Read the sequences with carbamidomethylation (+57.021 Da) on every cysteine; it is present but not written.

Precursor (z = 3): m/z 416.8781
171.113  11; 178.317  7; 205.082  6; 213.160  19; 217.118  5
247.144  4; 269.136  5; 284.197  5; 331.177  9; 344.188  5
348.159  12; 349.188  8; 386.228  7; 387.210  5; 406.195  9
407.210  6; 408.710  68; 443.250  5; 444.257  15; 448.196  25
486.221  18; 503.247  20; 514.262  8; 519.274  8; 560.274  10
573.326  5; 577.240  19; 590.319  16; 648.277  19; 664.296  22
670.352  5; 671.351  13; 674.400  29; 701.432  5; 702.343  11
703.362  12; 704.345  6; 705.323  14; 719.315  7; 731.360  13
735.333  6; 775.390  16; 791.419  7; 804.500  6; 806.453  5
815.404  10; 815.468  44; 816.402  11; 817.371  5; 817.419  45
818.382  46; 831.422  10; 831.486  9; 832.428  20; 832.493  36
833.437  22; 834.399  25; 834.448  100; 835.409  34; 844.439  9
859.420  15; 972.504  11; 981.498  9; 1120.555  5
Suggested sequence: NHHVPEQLM(+15.99)K
Match probability: 0.90
Molecular formula: C53H85N17O16S
Theoretical neutral mass: 1247.6081 Da
Precursor error: +3.5 ppm
Intensity explained: 9%
Fragment annotation:
c2	269.136
c3	406.195
z4	519.274
c9++	560.274
c6	731.360
z7	844.439
c7	859.420
c8	972.504
z8	981.498

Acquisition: Organism of origin: Homo sapiens. The sample: method: Orbitrap Fusion Lumos, trypsin digest, EThcD. Protease: trypsin. The peptide ions were fragmented by EThcD.